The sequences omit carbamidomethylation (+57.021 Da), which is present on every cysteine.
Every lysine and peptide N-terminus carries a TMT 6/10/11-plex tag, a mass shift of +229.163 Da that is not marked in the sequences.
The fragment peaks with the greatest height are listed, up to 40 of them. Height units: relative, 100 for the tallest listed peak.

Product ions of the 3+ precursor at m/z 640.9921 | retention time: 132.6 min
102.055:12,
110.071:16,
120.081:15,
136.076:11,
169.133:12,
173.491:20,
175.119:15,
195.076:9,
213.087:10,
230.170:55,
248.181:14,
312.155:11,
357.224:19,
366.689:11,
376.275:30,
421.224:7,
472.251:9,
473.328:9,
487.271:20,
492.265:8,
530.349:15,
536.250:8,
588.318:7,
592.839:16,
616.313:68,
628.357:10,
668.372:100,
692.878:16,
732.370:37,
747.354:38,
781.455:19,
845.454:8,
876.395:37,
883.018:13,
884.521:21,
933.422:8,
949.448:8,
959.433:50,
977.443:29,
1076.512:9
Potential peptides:
#1 GAEEMETVIPVDVM(ox)R, probability 99%
Modified residues: oxidation on M14
Error: +0.5 ppm
Cleavages seen: 10 of 14
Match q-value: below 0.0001
Protein match: Parkinson disease protein 7 homolog (PARK7, Q0R678)
Location: 13-27
Measured neutral mass: 1919.954 Da
Stretches of unproven order: G1-E3, P10-V11, V13-M14
Annotated peaks: 102.055: immonium E | 175.119: y1 | 230.170: cleaved tag | 312.155: int. PVD | 357.224: y3-64 | 366.689: y6^2 | 421.224: y3 | 472.251: y4-64 | 487.271: b3 | 536.250: y4 | 588.318: a4 | 616.313: b4 | 668.372: y6-64 | 732.370: y6 | 747.354: b5 | 781.455: y7-64 | 845.454: y7 | 876.395: b6 | 949.448: a7 | 959.433: b7-18 | 977.443: b7 | 1076.512: b8

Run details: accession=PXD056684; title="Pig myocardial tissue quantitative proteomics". Biological source: Sus scrofa domesticus. Sample details: strain: Large White; material: myocardial tissue. The enzyme used for digestion was trypsin. Acquisition details: instrument Orbitrap Fusion, fragmentation HCD.